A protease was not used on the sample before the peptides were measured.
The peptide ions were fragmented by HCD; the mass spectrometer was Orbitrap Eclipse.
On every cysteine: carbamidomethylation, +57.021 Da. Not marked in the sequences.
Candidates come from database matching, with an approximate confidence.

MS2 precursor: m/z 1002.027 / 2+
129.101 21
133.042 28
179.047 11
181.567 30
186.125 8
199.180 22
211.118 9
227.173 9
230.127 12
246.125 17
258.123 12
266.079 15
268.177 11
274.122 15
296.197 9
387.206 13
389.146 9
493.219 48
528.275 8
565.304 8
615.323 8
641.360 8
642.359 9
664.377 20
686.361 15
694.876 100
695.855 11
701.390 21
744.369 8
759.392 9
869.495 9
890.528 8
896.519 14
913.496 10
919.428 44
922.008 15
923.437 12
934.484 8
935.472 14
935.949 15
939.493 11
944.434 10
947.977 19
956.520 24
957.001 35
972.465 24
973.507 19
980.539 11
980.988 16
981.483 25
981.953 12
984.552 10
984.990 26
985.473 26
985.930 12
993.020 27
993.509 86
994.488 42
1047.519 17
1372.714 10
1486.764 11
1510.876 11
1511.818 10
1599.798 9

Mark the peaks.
{"179.047": "y1 +C", "266.079": "y2 +S", "493.219": "y4 +AR", "919.428": "y8", "1047.519": "y9 +K", "694.876": "y12^2 +GKR", "227.173": "b2 +LL", "387.206": "b3 +C", "615.323": "b5 +LD", "956.520": "b8 +GKR", "869.495": "b15^2", "686.361": "y12-NH3^2", "1486.764": "y13-NH3", "1599.798": "y14-NH3", "939.493": "b8-NH3", "199.180": "a2", "993.020": "precursor-H2O^2", "993.509": "precursor-NH3^2", "186.125": "internal-GK", "246.125": "internal-LC-CO", "274.122": "internal-LC", "389.146": "internal-CLD", "133.042": "C(cam) immonium"}

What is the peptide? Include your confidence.
LLCLDGKRKPVTEARSC (confidence 0.99)

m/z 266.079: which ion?
The peak at m/z 266.079 belongs to y2, i.e. the last 2 residues (SC), charge 1+.

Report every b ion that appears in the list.
b2, b3, b5, b8 and b15.